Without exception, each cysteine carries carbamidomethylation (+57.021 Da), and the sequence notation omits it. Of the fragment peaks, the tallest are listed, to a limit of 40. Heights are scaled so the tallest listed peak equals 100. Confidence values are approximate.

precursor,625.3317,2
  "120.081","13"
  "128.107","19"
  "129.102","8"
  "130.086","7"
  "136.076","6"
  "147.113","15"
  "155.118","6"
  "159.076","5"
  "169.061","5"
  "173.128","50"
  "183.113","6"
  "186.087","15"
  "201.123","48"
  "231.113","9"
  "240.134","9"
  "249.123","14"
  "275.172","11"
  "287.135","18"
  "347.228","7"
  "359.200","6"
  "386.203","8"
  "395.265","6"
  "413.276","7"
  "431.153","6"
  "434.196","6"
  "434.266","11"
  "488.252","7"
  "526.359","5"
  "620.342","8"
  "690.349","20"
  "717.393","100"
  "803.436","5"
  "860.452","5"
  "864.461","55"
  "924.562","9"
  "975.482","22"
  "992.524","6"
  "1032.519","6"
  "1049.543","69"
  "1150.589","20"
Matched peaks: 120.08 is imm(F), 129.10 is y1-H2O, 130.09 is y1-NH3, 147.11 is y1, 159.08 is internal TG, 173.13 is a2, 183.11 is b2-H2O, 186.09 is internal GQ, 201.12 is b2, 240.13 is b3-H2O, 287.14 is internal TGQ, 347.23 is y3, 359.20 is y6++, 386.20 is b4, 434.27 is y4, 488.25 is y8-NH3++, 620.34 is y5, 717.39 is y6, 864.46 is y7, 992.52 is y8, 1032.52 is y9-NH3, 1049.54 is y9, 1150.59 is y10
Best hit: VTGQFPWSSLK
Certainty: secure
PTMs: none | Chemical formula: C59H88N14O16 | Monoisotopic mass: 1248.6503 Da | Mass error: -1.1 ppm | Explained intensity: 76% | Cleavages seen: 9 of 10 | Measured neutral mass: 1248.649 Da | Residues whose order the peaks leave open: S9-L10

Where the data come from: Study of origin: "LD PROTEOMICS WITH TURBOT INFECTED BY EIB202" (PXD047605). The origin of the sample is Scophthalmus maximus. Conditions of this sample: material: liver lipid droplets; time: 48 hours post-injection; treatment: PBS injection (control). Enzymatic digestion was performed using trypsin. Note that the data were acquired on Q Exactive HF with HCD fragmentation.